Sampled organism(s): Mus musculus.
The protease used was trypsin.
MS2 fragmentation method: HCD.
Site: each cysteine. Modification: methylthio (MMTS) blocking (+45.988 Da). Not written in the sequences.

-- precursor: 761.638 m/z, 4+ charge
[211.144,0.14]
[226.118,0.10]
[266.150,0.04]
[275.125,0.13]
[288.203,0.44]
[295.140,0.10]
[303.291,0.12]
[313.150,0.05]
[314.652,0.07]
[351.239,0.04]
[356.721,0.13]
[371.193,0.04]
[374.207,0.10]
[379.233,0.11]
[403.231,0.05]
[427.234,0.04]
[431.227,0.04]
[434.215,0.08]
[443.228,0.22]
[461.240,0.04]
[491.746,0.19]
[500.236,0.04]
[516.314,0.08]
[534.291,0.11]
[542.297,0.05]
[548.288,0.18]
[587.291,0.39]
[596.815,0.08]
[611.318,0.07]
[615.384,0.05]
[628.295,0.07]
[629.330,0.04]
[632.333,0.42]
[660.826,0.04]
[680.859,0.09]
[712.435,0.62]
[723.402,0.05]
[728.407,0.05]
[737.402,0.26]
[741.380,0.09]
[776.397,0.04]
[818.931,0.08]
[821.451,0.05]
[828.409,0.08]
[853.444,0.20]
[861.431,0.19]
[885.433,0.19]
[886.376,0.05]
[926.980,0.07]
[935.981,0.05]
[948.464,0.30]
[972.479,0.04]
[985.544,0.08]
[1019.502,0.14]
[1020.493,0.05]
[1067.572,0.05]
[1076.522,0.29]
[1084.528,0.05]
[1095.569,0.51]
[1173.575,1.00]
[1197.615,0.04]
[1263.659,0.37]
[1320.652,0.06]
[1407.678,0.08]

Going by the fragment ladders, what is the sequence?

The precursor, m/z 761.638 with charge state 4+, has neutral mass 3042.523 Da.

Stepping through the y ions from the C-terminus, beginning from water plus a proton (19.018):
y2 288.203: +269.185 = a gap that could be L/I + R
y3 403.231: +115.028 = D
y4 516.314: +113.083 = L/I
y5 615.384: +99.070 = V
y6 712.435: +97.051 = P
y7 861.431: +148.996 = C(+45.99)
y8 948.464: +87.033 = S
y9 1019.502: +71.038 = A
y10 1076.522: +57.020 = G
y11 1173.575: +97.053 = P
y12 1320.652: +147.077 = F
y13 1407.678: +87.026 = S
From the end of the y ladder to the whole peptide (MH+): 1635.85 = residues not identified by this step

From the N-terminus, the b series, with one proton (1.007) as its origin:
b2 275.125: +274.118 = maybe H + H
b4 500.236: +225.111 = a gap that could be P + Q
b5 628.295: +128.059 = Q
b6 741.380: +113.085 = L/I
b7 828.409: +87.029 = S
b8 885.433: +57.024 = G
b10 1095.569: +210.136 = a gap that could be L/I + P
b12 1263.659: +168.090 = a gap that could be A + P

Between the cleavages of b 1263.659 and y 1407.678, by the precursor mass: 373.20 = residues not identified by this step

These singly charged ions give only part of the sequence: [274.118][225.111]QLSG[210.136][168.090][373.20]SFPGASCPVLD[269.185]. Read L as L or I.

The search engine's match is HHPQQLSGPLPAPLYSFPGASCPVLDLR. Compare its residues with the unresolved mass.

HH accounts for the 274.118 gap (calc. 274.118).
PQ accounts for the 225.111 gap (calc. 225.111).
PL accounts for the 210.136 gap (calc. 210.137).
PA accounts for the 168.090 gap (calc. 168.090).
PLY accounts for the 373.20 gap (calc. 373.200).
LR accounts for the 269.185 gap (calc. 269.185).
The whole peptide comes to 3042.521 Da, against 3042.523 measured.

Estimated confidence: very high, 99%
Fragment ions:
211.14: internal-PL
226.12: internal-PQ
266.15: internal-PAP
275.13: b2
288.20: y2
313.15: internal-PGAS
314.65: b5^2
356.72: y6^2
371.19: b6^2
374.21: internal-PLY
379.23: internal-PLPA
403.23: y3
434.22: b8-H2O^2
461.24: internal-PLYS
491.75: b9^2
500.24: b4
516.31: y4
542.30: internal-PAPLY
548.29: b10^2
587.29: y11^2
596.82: b11^2
611.32: internal-PQQLSG
615.38: y5
628.30: b5
629.33: internal-PAPLYS
632.33: b12^2
660.83: y12^2
680.86: b13^2
712.44: y6
737.40: b14^2
741.38: b6
818.93: b15^2
828.41: b7
853.44: b16-H2O^2
861.43: y7
885.43: b8
926.98: b17-H2O^2
935.98: b17^2
948.46: y8
1019.50: y9
1067.57: a10
1076.52: y10
1095.57: b10
1173.58: y11
1263.66: b12
1320.65: y12
1407.68: y13